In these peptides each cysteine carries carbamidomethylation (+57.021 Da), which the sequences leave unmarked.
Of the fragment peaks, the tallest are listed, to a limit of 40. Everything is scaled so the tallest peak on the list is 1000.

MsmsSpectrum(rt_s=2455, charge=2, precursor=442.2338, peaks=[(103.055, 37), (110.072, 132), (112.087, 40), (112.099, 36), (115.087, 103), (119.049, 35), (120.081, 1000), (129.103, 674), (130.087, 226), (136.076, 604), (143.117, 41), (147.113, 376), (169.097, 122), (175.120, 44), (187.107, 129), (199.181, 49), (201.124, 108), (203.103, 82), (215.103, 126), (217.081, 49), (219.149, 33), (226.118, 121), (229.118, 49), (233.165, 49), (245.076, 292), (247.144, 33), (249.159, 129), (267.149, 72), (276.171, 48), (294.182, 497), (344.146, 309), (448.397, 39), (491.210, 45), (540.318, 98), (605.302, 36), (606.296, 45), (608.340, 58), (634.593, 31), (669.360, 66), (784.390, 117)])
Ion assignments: 147.113 -> y1 +K, 294.182 -> y2 +F, 540.318 -> y4 +VF, 669.360 -> y5 +E, 784.390 -> y6 +D, 215.103 -> b2 +VD, 344.146 -> b3 +E, 129.103 -> y1-H2O, 130.087 -> y1-NH3, 276.171 -> y2-H2O, 187.107 -> a2, 201.124 -> internal-EV-CO, 217.081 -> internal-DE-CO, 219.149 -> internal-VF-CO, 229.118 -> internal-EV, 245.076 -> internal-DE, 247.144 -> internal-VF, 120.081 -> imm(F)
Hits:
  VDEVFFK | 99%
Mods: none
Elemental formula: C43H62N8O12
Theoretical neutral mass: 882.4487 Da
Explained intensity: 68%
Bonds covered: 5 of 6
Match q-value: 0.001
Order not fixed by the main ion series: V4-F5

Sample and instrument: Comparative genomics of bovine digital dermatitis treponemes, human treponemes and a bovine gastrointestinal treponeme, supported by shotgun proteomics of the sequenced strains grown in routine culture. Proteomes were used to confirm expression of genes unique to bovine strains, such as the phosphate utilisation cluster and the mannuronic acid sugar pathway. Conditions of this sample: organism: Treponema pedis; material: cell pellet. enzyme=trypsin. The instrument was Q Exactive.